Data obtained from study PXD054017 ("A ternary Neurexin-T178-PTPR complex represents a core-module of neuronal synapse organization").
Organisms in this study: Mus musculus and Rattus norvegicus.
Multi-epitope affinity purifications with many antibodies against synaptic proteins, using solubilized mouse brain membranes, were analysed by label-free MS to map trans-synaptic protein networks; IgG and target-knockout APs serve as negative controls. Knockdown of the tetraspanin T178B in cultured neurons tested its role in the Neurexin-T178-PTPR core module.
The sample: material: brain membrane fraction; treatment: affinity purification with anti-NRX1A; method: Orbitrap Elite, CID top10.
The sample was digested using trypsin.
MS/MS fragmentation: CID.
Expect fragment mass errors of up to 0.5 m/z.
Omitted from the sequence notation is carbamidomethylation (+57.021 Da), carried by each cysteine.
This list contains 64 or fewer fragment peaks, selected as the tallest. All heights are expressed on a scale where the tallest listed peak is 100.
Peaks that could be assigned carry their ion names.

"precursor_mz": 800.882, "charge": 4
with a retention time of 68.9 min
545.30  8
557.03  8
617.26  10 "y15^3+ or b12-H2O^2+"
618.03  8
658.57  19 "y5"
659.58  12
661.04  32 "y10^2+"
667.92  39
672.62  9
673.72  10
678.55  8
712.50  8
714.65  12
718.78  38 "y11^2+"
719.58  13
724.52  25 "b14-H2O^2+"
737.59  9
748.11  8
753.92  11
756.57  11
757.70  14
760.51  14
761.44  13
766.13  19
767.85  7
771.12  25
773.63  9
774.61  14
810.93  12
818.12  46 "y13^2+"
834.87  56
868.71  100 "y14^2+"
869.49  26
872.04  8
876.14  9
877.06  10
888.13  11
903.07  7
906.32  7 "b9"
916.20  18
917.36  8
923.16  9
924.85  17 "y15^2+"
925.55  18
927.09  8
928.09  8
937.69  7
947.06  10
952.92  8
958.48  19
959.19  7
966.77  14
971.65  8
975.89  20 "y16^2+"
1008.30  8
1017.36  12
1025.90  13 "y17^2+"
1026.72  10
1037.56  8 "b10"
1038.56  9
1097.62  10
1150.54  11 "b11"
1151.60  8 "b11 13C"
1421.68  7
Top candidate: (-17.03)-QEEGLHAGTMLTTLTAQDPDRYMQQNIR
How sure: 0.99
Alternatives: -
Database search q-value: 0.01; Measured neutral mass: 3199.499 Da; Stretches of unproven order: Q1-T9, A16-Q17, P19-M23, Q24-R28